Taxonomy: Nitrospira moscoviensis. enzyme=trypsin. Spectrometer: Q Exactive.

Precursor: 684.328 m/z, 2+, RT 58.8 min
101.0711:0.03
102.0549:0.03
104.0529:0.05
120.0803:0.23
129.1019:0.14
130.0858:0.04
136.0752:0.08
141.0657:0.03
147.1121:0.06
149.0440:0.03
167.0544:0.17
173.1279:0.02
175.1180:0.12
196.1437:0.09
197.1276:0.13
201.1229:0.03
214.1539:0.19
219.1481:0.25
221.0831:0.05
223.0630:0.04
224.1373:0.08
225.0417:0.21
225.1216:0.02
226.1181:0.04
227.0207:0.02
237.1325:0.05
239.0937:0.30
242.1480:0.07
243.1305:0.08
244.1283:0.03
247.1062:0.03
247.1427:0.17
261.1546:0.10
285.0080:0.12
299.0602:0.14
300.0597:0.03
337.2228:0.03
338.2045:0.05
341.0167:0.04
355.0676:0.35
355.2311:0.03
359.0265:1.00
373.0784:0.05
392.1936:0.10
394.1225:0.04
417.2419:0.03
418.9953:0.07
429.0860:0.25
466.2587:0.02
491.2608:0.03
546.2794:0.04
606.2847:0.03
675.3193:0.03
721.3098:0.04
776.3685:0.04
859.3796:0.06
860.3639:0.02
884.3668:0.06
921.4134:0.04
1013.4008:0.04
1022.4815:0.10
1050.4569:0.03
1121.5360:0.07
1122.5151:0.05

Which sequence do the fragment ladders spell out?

Precursor neutral mass is 1366.641 Da (m/z 684.328, charge state 2+).

y ions, from the C-terminus, starting at water plus a proton (19.018):
y1 147.1121: +128.0943 = K
y2 261.1546: +114.0425 = N
y3 392.1936: +131.0390 = M
y4 491.2608: +99.0672 = V
y5 606.2847: +115.0239 = D
y6 721.3098: +115.0251 = D
y7 884.3668: +163.0570 = Y
y8 1013.4008: +129.0340 = E
Interval from the last y ion to the full peptide (MH+): 354.25 = unidentified residues

Stepping through the b ions from the N-terminus, beginning from a proton (1.007):
b2 242.1480: +241.1407 = a gap that fits L/I + Q (order open)
b3 355.2311: +113.0831 = L/I

Together the steps give [gap 241.1407]LEYDDVMNK, with each open stretch written as its mass. Leu and Ile weigh the same, so both are written L.

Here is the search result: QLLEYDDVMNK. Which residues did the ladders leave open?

241.1407 = QL (calculated 241.143)
The peptide's calculated mass is 1366.644 Da.

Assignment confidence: 0.99
Peak annotations: a1 at 101.0711, imm(E) at 102.0549, imm(M) at 104.0529, y1-H2O at 129.1019, y1-NH3 at 130.0858, imm(Y) at 136.0752, y1 at 147.1121, a2 at 214.1539, b2-H2O at 224.1373, b2-NH3 at 225.1216, b2 at 242.1480, y2-NH3 at 244.1283, y2 at 261.1546, b3-H2O at 337.2228, b3-NH3 at 338.2045, b3 at 355.2311, y3 at 392.1936, int. YDD at 394.1225, b4-H2O at 466.2587, y4 at 491.2608, y5 at 606.2847, p-H2O(2+) at 675.3193, y6 at 721.3098, b7-H2O at 859.3796, b7-NH3 at 860.3639, y7 at 884.3668, y8 at 1013.4008